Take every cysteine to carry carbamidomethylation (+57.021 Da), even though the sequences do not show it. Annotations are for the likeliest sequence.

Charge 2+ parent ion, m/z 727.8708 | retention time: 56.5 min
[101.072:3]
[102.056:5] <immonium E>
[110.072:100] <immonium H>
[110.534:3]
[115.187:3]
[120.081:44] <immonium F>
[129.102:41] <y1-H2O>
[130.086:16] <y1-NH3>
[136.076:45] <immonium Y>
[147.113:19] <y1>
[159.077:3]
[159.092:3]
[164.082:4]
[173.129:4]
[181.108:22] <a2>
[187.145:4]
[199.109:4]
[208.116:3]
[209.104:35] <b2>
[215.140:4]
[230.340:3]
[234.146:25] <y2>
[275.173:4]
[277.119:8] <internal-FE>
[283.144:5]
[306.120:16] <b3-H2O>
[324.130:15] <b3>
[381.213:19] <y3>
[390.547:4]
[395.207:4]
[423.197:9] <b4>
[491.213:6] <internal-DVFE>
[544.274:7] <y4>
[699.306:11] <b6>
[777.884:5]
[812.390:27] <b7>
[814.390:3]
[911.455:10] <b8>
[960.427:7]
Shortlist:
#1 HADVFELVYFSK (confidence 99%)
Mods: none
Chemical formula: C70H99N15O19
Monoisotopic mass: 1453.7242 Da
Mass error: +2.0 ppm
Intensity explained: 87%
Cleavages seen: 9 of 11
Measured neutral mass: 1453.727 Da

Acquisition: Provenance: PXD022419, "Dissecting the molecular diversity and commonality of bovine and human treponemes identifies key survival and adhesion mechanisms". Experimental condition: organism: Treponema pedis; material: cell pellet. Digestion enzyme: trypsin. For these measurements the instrument was Q Exactive.